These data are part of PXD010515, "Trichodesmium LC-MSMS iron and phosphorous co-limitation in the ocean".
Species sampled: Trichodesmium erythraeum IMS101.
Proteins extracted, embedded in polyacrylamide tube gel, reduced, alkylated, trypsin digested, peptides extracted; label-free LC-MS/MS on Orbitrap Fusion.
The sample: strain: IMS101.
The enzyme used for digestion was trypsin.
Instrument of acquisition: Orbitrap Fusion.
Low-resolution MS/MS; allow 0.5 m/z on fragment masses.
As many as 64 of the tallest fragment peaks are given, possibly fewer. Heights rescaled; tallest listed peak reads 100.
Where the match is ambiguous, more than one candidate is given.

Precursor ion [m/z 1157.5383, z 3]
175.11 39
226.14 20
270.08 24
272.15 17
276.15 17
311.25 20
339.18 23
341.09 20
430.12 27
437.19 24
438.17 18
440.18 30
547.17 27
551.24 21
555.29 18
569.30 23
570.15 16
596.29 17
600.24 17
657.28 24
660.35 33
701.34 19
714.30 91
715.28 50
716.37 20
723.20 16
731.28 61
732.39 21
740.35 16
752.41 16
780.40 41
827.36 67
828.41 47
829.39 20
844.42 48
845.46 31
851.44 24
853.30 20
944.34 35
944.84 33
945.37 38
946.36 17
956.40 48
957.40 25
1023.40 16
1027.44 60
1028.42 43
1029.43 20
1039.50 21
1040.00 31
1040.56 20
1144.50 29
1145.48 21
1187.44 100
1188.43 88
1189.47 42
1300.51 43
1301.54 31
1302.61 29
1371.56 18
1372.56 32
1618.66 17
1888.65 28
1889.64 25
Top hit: M[+15.9949]KEAALAIANDPAGITPGDC[+57.0215]SALC[+57.0215]AEIGGYFDR
How sure: 99%
Modified residues: oxidation on M1, carbamidomethylation on C20 and carbamidomethylation on C24
Molecular formula: C147H232N40O51S3
Calculated monoisotopic mass: 3469.5952 Da
Precursor mass error: -0.6 ppm
Intensity explained: 56%
Bond coverage: 19 of 32
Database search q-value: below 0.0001
Organism: Trichodesmium erythraeum
Precursor neutral mass: 3469.593 Da
Annotation: y1 +R at 175.11 | y3 +FD at 437.19 | y4 +Y at 600.24 | y5 +G at 657.28 | y6 +G at 714.30 | y7 +I at 827.36 | y8 +E at 956.40 | y9 +A at 1027.44 | y10 +C[+57.0215] at 1187.44 | y11 +L at 1300.51 | y12 +A at 1371.56 | y14 +C[+57.0215]S at 1618.66 | y17++ +PGD at 944.34 | b2 +M[+15.9949]K at 276.15 | b5 +EAA at 547.17 | b6 +L at 660.35 | b7 +A at 731.28 | b8 +I at 844.42 | b11 +AND at 1144.50 | y2-H2O at 272.15 | y6 M+1 at 715.28 | b7 M+1 at 732.39 | b8 M+1 at 845.46 | y8 M+1 at 957.40 | y9 M+1 at 1028.42 | b11 M+1 at 1145.48 | y10 M+1 at 1188.43 | y11 M+1 at 1301.54